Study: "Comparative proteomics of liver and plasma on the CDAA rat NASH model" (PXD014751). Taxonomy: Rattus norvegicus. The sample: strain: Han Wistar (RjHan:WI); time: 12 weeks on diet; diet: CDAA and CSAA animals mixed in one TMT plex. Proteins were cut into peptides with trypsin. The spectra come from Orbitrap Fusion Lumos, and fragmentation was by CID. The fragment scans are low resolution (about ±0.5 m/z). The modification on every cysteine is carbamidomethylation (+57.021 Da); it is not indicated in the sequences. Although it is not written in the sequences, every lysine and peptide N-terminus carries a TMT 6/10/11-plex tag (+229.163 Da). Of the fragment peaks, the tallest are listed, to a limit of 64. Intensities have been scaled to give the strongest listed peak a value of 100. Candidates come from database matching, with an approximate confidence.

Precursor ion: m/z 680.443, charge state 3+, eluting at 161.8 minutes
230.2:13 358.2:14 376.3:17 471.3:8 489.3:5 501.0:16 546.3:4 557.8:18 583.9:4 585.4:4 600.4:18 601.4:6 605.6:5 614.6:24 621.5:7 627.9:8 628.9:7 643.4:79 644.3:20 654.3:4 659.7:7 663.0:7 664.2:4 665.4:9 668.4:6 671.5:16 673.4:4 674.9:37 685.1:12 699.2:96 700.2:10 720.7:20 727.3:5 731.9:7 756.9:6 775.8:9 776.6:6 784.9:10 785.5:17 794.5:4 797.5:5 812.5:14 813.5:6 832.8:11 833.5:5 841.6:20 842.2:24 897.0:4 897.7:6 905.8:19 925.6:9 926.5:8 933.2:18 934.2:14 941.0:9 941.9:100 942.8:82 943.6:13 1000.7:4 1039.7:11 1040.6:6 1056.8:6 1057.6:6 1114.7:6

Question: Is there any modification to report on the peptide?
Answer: No modifications to list.

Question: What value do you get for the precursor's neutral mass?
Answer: 2038.307 Da, i.e. (m/z − 1.00728) × 3.

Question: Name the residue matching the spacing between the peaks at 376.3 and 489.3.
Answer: Measured gap 113.0 versus residue mass 113.1: a match to leucine or isoleucine (L/I).

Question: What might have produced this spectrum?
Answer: QLEVILNKPGLK [very high, 99%]

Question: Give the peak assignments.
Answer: 358.2 = b1+, 376.3 = y1+, 471.3 = b2+, 489.3 = y2+, 501.0 = y5++, 546.3 = y3+, 557.8 = y6++, 600.4 = b3+, 601.4 = b3+ iso1, 614.6 = y7++, 643.4 = y4+, 644.3 = y4+ iso1, 674.9 = p-H2O+++, 699.2 = b8++, 720.7 = y9++, 785.5 = y10++, 794.5 = b5-H2O+, 812.5 = b5+, 813.5 = b5+ iso1, 832.8 = b11++ or y11-H2O++, 841.6 = y11++, 925.6 = b6+, 1000.7 = y5+, 1039.7 = b7+, 1040.6 = b7+ iso1, 1114.7 = y6+

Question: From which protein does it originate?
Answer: Aldo-keto reductase family 1 member D1 (Akr1d1, P31210), residues 174 to 185.

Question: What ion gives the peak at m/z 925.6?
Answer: m/z 925.6 is b6+: the first 6 residues (QLEVIL), charge 1+.

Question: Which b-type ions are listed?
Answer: b1, b2, b3, b5, b6, b7 and b8.

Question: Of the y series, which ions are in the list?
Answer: y1, y2, y3, y4, y5, y6, y7, y9, y10 and y11.